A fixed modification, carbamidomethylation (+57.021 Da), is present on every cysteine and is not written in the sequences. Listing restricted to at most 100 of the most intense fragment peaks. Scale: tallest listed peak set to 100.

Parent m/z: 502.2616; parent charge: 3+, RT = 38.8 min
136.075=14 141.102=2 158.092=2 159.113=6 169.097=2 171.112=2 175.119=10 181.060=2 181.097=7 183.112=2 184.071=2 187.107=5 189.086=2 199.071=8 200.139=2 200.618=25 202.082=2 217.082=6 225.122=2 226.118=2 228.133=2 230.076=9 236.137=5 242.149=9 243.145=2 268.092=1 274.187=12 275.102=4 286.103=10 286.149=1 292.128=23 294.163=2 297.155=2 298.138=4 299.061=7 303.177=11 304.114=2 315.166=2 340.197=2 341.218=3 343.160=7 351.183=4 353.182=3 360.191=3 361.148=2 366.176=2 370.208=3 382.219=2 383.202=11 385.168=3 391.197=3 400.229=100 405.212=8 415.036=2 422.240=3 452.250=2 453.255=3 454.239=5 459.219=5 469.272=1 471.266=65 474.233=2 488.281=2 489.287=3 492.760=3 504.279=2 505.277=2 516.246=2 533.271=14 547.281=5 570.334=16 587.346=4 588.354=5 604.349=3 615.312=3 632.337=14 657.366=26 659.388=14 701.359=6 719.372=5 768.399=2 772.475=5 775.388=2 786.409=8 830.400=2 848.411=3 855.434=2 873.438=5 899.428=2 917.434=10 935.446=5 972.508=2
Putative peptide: YQLQVSESVAPGAR
Conf.: 99%
Not ruled out: -
Precursor mass error: -3.4 ppm; Share of listed intensity explained: 77%; Protein: Protocadherin alpha-C2 (PCDHAC2, Q9Y5I4); Protein's organism: Homo sapiens; Measured neutral mass: 1503.763 Da; Residues whose order the peaks leave open: Y1-Q2, G12-A13
Annotation:
175.119: y1
303.177: y3
400.229: y4
200.618: y4^2
471.266: y5
236.137: y5^2
570.334: y6
657.366: y7
786.409: y8
873.438: y9
972.508: y10
292.128: b2
405.212: b3
533.271: b4
632.337: b5
719.372: b6
848.411: b7
935.446: b8
158.092: y1-17
286.149: y3-17
382.219: y4-18
383.202: y4-17
454.239: y5-17
768.399: y8-18
855.434: y9-18
275.102: b2-17
516.246: b4-17
615.312: b5-17
701.359: b6-18
830.400: b7-18
917.434: b8-18
505.277: a4
141.102: int. AP-28
159.113: int. VS-28
169.097: int. AP
171.112: int. VA
187.107: int. VS
189.086: int. SE-28
199.071: int. SE-18
200.139: int. QV-28
217.082: int. SE
226.118: int. APG
228.133: int. QV
242.149: int. QL
286.103: int. SES-18
297.155: int. APGA
304.114: int. SES
315.166: int. QVS
341.218: int. LQV
370.208: int. QLQ
469.272: int. QLQV
136.075: imm Y

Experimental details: Sampled organism(s): Homo sapiens. The technique used to fragment the peptides was HCD.